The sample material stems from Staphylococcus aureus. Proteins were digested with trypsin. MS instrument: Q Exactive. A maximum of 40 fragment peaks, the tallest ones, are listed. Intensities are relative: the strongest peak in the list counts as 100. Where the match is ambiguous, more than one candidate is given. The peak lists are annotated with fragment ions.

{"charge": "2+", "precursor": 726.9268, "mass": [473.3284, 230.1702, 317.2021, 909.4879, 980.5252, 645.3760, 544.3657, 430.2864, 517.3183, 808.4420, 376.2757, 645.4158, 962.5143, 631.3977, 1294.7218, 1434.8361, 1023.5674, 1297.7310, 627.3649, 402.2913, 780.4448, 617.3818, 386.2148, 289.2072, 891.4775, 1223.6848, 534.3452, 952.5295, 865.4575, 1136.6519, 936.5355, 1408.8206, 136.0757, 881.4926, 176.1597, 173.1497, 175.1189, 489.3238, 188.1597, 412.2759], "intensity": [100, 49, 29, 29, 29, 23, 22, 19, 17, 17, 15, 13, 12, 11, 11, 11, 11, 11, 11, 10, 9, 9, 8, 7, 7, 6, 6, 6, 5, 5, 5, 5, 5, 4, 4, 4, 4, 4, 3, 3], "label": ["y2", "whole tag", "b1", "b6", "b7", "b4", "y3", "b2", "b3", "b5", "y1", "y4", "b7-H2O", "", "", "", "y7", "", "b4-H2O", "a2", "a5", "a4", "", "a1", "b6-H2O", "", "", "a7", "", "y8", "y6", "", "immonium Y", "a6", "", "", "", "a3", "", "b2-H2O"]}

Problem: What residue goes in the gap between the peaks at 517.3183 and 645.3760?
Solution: Subtraction gives 128.0577, which matches the residue mass of glutamine (Q) (128.0586).

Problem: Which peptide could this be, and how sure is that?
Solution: (+229.16)-SLSQYTAPK(+229.16) (secure)

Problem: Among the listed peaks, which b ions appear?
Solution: b1, b2, b3, b4, b5, b6 and b7.

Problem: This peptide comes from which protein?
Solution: Protein/nucleic acid deglycase HchA (hchA, P64312), residues 28 to 36.